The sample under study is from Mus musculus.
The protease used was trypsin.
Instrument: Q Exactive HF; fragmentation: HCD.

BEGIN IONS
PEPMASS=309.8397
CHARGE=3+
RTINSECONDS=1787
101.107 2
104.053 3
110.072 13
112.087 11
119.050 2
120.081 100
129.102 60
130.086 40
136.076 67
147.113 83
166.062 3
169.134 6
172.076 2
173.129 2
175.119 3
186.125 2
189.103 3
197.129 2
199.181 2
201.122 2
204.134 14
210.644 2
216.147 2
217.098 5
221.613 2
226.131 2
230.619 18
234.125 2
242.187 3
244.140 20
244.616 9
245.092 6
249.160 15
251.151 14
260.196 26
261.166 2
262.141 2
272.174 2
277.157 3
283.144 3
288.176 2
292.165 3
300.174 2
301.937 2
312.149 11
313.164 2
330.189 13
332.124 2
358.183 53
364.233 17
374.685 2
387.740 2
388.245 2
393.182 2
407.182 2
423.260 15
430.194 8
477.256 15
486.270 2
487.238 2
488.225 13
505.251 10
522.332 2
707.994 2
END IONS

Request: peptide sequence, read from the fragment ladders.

Precursor m/z 309.8397 at 3+ works out to 926.497 Da neutral mass.

Here is the y series, read from the C-terminus and starting from water plus a proton (19.018):
y1 147.113: +128.095 = K
y2 260.196: +113.083 = L/I
y3 423.260: +163.064 = Y
Intact peptide (MH+) less the final y ion: 504.24 = residues left unassigned

b ladder, read from the N-terminal end, beginning with a proton (1.007):
b2 244.140: +243.133 = a gap, perhaps D + K, or R + S
b3 358.183: +114.043 = N
b4 505.251: +147.068 = F
Remaining mass between the last b ion and MH+ - H2O: 404.24 = residues left unassigned

What the steps support is {243.133}NFYLK; they leave the rest open. Leu and Ile weigh the same, so both are written L.

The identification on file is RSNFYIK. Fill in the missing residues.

- RS: calculated 243.133, observed 243.133
Whole peptide: calculated 926.497 Da, measured 926.497.

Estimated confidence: 98%
Interpreted peaks: {"147.113": "y_1", "260.196": "y_2", "423.260": "y_3", "244.140": "b_2", "358.183": "b_3", "505.251": "b_4", "129.102": "y_1-H2O", "130.086": "y_1-NH3", "242.187": "y_2-H2O", "277.157": "y_4-NH3++", "226.131": "b_2-H2O", "487.238": "b_4-H2O", "488.225": "b_4-NH3", "244.616": "b_4-NH3++", "216.147": "a_2", "330.189": "a_3", "477.256": "a_4", "101.107": "Imm-K", "112.087": "Imm-R-NH3", "120.081": "Imm-F", "136.076": "Imm-Y"}